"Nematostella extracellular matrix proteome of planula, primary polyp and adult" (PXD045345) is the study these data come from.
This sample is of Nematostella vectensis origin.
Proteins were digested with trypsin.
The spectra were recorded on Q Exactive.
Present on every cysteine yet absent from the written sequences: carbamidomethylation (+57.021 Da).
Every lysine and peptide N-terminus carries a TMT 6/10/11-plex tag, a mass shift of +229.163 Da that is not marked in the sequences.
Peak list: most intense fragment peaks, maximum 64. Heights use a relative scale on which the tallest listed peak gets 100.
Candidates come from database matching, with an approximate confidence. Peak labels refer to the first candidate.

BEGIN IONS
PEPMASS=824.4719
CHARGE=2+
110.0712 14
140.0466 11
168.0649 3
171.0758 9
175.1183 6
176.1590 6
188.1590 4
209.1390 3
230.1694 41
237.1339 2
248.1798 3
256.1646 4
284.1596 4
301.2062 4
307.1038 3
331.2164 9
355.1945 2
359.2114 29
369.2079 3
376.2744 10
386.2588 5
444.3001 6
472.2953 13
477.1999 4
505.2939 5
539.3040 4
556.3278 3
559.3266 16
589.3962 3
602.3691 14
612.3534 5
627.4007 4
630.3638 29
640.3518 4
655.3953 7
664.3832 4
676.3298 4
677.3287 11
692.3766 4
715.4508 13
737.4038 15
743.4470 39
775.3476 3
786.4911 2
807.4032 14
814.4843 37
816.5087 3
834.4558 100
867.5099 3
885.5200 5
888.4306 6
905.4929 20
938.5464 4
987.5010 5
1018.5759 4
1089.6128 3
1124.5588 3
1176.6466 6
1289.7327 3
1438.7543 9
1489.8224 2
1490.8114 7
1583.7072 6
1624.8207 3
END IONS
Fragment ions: y(5) 834.46, intact tag 230.17, b(5) 743.45, b(6) 814.48, b(4) 630.36, b(1) 359.21, y(6) 905.49, b(3) 559.33, y(4) 737.40, a(4) 602.37, b(2) 472.30, a(5) 715.45, y(1) 376.27, a(1) 331.22, y(9) 1176.65, a(2) 444.30, b(4)-H2O 612.35, y(2) 539.30, y(7) 1018.58, y(3) 640.35, int(ALA) 256.16, y(8) 1089.61, y(10) 1289.73, a(6) 786.49
First choice: EISALAPPTM(diox)K
How sure: fairly confident, 90%
Other possibilities: none
Modified residues: dioxidation on M10 | Molecular formula: C67[13C]8H128N14[15N]2O22S | Theoretical neutral mass: 1646.9319 Da | Mass error: -1.6 ppm | Intensity explained: 68% | Bond coverage: 10 of 10 | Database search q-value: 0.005